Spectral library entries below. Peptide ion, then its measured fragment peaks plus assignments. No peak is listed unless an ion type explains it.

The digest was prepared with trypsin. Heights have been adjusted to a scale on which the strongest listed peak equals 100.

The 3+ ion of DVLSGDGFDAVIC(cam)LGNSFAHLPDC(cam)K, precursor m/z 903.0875
{187.11, 49.32} a2,{201.12, 10.04} int. LS,{215.10, 71.63} b2,{274.12, 6.04} int. IC(cam),
{286.14, 8.17} int. DAV,{307.14, 47.17} y2,{320.12, 10.50} int. DGF,{328.19, 29.81} b3,
{415.21, 13.66} b4,{501.21, 5.90} y4-H2O,{519.22, 100.00} y4,{769.36, 22.90} y6,
{840.41, 22.99} y7,{987.47, 11.87} y8,{1032.48, 6.42} y18++,{1074.50, 18.21} y9,
{1188.55, 9.34} y10,{1227.56, 6.05} y11-H2O,{1245.57, 87.21} y11,{1358.64, 27.78} y12,
{1500.69, 14.37} y13-H2O,{1501.68, 7.97} b15-H2O,{1518.68, 68.24} y13,{1631.76, 14.60} y14,
{1730.84, 9.14} y15,{1801.86, 9.93} y16,{1916.88, 13.06} y17,{2120.98, 19.52} y19,
{2236.00, 9.89} y20,{2293.04, 37.30} y21,{2362.06, 6.03} y22-H2O,{2380.07, 68.31} y22,
{2493.15, 6.82} y23
Conf.: 0.99

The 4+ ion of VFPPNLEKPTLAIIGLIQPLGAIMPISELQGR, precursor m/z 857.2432
{183.15, 4.22} int. PL-CO,{211.14, 2.72} int. PL,{219.15, 4.06} a2,{242.15, 5.20} int. IQ,
{247.15, 3.34} b2,{268.17, 10.59} int. PLG,{284.20, 4.54} int. IIG,{339.20, 12.06} int. IQP,
{422.24, 2.68} int. PPNL,{450.25, 11.29} y8++,{452.29, 5.24} int. LIQP,{473.28, 4.01} y4,
{602.33, 4.85} y5,{668.37, 3.22} b6,{679.37, 7.53} int. PPNLEK,{689.36, 15.95} y6,
{741.41, 5.55} y14++,{797.43, 3.71} b7,{802.44, 6.04} y7,{881.50, 3.58} y8-H2O,
{899.49, 100.00} y8,{973.08, 2.78} b18++,{1030.54, 2.92} y9,{1143.62, 14.38} y10,
{1214.65, 5.94} y11,{1271.68, 20.32} y12,{1307.74, 2.93} b12,{1384.78, 2.83} y13,
{1420.80, 3.59} b13,{1481.81, 17.61} y14,{1533.90, 3.07} b14,{1590.92, 6.56} b15,
{1704.00, 4.16} b16,{2283.38, 2.58} b22
Conf.: 0.99